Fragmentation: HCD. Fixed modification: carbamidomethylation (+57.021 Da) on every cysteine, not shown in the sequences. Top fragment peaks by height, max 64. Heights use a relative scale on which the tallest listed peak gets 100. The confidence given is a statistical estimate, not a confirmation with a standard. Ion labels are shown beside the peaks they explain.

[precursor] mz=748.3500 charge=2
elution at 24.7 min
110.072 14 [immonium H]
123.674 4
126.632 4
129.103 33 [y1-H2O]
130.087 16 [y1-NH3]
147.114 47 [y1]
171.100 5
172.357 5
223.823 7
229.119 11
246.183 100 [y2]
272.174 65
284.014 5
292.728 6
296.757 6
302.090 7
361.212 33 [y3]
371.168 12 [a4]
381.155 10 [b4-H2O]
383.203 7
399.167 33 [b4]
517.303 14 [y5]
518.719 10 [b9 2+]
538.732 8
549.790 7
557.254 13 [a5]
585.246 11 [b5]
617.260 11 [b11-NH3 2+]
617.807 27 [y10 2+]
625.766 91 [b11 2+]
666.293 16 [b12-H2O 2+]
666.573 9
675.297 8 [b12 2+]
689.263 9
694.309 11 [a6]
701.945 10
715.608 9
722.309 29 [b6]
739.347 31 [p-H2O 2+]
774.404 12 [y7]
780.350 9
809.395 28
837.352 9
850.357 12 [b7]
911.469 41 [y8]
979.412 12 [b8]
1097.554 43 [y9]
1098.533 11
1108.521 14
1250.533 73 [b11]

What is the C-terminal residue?
Lysine, i.e. K.

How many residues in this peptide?
Residues: 13.

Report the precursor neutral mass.
Neutral mass: 1494.685 Da; formula: (m/z − 1.00728) × 2.

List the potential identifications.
{"SSSHWHQEGVDVK": "fairly high, 90%"}

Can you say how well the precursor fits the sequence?
The m/z calculates to 748.3499, so the error is +0.2 ppm.